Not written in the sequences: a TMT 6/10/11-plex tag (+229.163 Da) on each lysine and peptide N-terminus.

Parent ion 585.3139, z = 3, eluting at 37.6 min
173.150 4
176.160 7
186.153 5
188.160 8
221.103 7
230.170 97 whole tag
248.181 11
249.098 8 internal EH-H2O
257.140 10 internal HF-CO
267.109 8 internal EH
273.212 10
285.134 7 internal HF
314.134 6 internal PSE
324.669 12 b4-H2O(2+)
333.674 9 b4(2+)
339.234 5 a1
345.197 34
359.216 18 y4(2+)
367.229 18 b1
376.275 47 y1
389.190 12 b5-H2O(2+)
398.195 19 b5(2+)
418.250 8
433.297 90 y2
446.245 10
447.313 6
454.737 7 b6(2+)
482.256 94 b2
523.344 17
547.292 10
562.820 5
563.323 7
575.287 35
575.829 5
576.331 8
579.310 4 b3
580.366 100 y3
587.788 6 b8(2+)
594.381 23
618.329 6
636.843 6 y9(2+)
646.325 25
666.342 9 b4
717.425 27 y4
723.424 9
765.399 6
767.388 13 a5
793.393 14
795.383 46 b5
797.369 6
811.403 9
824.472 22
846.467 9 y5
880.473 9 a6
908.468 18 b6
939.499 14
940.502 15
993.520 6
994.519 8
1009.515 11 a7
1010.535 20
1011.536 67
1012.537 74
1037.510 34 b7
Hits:
1. HDPSELEHFGK, near certain, 99%
Theoretical neutral mass: 1752.9201 Da
Intensity explained: 59%
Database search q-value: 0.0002
Organism: Drosophila melanogaster
Order not shown by the fragments: none

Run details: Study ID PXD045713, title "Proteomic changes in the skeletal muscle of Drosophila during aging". Sample species: Drosophila melanogaster. Conditions of this sample: run type: fraction series; strain: w1118; material: thorax (skeletal muscle), male; mixed conditions: age 1 week and 8 weeks; fraction: 8. Proteins were digested with trypsin. The mass spectrometer used was Orbitrap Fusion, with HCD as the fragmentation method.